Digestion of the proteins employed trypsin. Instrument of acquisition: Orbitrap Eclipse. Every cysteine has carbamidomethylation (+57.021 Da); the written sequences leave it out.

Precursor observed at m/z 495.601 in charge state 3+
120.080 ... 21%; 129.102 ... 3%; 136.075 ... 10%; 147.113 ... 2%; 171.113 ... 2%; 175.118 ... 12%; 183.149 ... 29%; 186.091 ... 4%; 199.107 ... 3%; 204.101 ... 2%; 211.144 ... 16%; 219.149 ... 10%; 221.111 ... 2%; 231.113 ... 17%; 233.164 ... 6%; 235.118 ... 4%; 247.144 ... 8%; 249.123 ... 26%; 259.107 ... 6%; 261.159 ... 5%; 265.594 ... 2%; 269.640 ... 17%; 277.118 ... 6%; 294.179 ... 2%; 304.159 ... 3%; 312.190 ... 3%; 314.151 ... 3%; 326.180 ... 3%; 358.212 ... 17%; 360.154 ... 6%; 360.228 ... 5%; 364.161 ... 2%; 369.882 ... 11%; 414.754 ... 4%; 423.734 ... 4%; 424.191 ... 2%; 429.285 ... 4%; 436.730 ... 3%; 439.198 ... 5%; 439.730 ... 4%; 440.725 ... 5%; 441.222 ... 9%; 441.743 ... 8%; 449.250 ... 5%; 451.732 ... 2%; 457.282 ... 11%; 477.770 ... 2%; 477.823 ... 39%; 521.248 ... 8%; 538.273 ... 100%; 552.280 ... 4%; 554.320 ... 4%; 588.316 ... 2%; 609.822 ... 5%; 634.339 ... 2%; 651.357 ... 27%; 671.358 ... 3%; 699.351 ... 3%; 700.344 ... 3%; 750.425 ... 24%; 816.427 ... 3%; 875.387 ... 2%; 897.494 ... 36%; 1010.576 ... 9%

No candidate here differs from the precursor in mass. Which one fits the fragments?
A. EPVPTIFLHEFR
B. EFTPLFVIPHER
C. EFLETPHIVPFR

B, EFTPLFVIPHER. b and y ions that find a matching peak: 2 for A, 14 for B and 2 for C.

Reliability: secure, 99%
Identified fragments: 538.273 y4, 897.494 y7, 183.149 int PL-CO, 651.357 y5, 249.123 a2, 750.425 y6, 120.080 immonium F, 358.212 int PLF, 269.640 y4++, 211.144 int PL, 175.118 y1, 457.282 int PLFV, 369.882 y9+++, 219.149 int FV-CO, 441.222 y3, 1010.576 y8, 521.248 y4-NH3, 247.144 int FV, 360.154 b3-H2O, 277.118 b2, 233.164 int LF-CO, 259.107 b2-H2O, 360.228 int LFV, 261.159 int LF, 449.250 y7++, 554.320 y9++, 235.118 int PH, 312.190 int TPL, 199.107 int TP, 304.159 y2, 326.180 y5++, 816.427 b7-H2O, 294.179 int TPL-H2O, 424.191 y3-NH3, 364.161 int PHE, 171.113 int TP-CO, 221.111 y3++